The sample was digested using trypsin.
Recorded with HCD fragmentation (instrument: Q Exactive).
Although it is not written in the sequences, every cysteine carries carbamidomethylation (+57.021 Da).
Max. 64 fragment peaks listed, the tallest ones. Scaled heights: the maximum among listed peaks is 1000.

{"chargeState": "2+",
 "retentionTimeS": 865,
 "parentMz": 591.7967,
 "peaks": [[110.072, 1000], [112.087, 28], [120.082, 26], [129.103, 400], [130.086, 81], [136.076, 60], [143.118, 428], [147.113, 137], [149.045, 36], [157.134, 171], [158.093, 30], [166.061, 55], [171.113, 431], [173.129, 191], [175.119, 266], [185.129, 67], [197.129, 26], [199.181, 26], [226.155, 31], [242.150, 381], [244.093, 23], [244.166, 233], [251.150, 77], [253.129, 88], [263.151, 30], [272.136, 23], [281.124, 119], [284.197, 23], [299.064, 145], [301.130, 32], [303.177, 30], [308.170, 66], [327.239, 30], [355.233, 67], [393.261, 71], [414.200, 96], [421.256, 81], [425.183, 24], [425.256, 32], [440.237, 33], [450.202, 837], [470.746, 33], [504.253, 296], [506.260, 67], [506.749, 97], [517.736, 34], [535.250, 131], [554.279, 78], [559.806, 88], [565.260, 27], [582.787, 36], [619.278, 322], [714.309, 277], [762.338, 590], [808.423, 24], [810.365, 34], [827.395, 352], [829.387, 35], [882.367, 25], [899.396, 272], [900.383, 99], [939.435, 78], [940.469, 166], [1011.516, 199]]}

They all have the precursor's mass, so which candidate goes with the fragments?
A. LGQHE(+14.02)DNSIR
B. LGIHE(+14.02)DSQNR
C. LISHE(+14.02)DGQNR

Choice B, LGIHE(+14.02)DSQNR. Matches among the b and y ions: 4 for A, 11 for B and 2 for C.

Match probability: 90%
Assigned peaks: 110.072 (immonium H) | 112.087 (immonium R-NH3) | 143.118 (a2+) | 158.093 (y1-NH3+) | 171.113 (b2+) | 175.119 (y1+) | 251.150 (int(IH)) | 253.129 (int(HE(+14.02)-CO)) | 272.136 (y2-NH3+) | 281.124 (int(HE(+14.02))) | 284.197 (b3+) | 308.170 (int(GIH)) | 393.261 (a4+) | 421.256 (b4+) | 450.202 (y7++) | 504.253 (y4+) | 506.749 (y8++) | 535.250 (y9++) | 582.787 (p-H2O++) | 619.278 (y5+) | 762.338 (y6+) | 882.367 (y7-NH3+) | 899.396 (y7+)